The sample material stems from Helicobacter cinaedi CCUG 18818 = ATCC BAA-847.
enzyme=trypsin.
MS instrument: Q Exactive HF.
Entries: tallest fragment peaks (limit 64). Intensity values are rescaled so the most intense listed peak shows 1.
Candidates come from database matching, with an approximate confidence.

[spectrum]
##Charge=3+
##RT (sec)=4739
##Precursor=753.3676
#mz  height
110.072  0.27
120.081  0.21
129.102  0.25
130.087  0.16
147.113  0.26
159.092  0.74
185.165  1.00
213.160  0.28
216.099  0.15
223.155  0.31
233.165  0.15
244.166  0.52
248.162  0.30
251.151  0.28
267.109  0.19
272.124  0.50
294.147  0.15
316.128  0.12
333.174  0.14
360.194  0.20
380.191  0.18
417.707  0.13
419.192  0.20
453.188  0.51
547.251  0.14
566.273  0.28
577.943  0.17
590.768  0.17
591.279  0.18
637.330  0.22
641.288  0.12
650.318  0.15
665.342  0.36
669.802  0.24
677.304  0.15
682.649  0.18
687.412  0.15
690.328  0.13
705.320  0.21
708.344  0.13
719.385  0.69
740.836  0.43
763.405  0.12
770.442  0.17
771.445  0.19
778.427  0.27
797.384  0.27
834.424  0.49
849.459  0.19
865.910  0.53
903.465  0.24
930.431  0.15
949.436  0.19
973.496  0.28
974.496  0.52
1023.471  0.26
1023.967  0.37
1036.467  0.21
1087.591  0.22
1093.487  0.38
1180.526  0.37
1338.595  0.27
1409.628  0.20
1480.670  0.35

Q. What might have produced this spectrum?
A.
#1 VIWEHIAAGTSGSDDWRETK: near certain

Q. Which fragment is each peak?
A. immonium H (110.072) | y1-H2O (129.102) | y1-NH3 (130.087) | y1 (147.113) | immonium W (159.092) | a2 (185.165) | b2 (213.160) | int. HI-CO (223.155) | y2 (248.162) | int. HI (251.151) | int. EH (267.109) | int. WE (316.128) | b5++ (333.174) | y5++ (360.194) | int. EHI (380.191) | y6++ (417.707) | int. WEH (453.188) | y9++ (547.251) | int. IWEH (566.273) | y10++ (590.768) | y11++ (641.288) | b5 (665.342) | y12++ (669.802) | y18+++ (682.649) | y13++ (705.320) | y5 (719.385) | y14++ (740.836) | b6 (778.427) | y15++ (797.384) | y6 (834.424) | b7 (849.459) | y16++ (865.910) | y17++ (930.431) | y7 (949.436) | y18++ (1023.471) | y18++ isotope (1023.967) | y8 (1036.467) | y9 (1093.487) | y10 (1180.526) | y12 (1338.595) | y13 (1409.628) | y14 (1480.670)